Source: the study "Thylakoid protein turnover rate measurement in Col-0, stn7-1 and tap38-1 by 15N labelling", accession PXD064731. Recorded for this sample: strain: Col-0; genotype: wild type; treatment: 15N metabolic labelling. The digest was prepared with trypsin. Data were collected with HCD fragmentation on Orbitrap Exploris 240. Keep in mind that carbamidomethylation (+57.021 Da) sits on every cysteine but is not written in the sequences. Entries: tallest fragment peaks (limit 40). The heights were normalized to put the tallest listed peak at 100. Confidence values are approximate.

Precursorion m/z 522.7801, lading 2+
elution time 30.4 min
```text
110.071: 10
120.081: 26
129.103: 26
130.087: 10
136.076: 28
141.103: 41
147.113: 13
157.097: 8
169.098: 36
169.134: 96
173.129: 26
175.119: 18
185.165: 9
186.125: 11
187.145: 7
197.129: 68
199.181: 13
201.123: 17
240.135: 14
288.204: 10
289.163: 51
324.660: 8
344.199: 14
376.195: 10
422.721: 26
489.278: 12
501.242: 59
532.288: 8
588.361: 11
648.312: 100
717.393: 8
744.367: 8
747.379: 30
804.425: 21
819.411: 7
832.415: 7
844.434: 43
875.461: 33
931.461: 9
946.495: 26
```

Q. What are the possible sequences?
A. ISPVFPDNR
Confidence in the match: firm

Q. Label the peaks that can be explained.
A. 120.081 = imm. F | 169.134 = internal PV-CO | 173.129 = a2 | 175.119 = y1 | 197.129 = internal PV | 201.123 = b2 | 289.163 = y2 | 324.660 = y5++ | 344.199 = internal PVF | 422.721 = y7++ | 501.242 = y4 | 648.312 = y5 | 747.379 = y6 | 844.434 = y7 | 931.461 = y8

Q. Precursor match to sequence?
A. The calculated m/z is 522.7773, so the error is +5.4 ppm.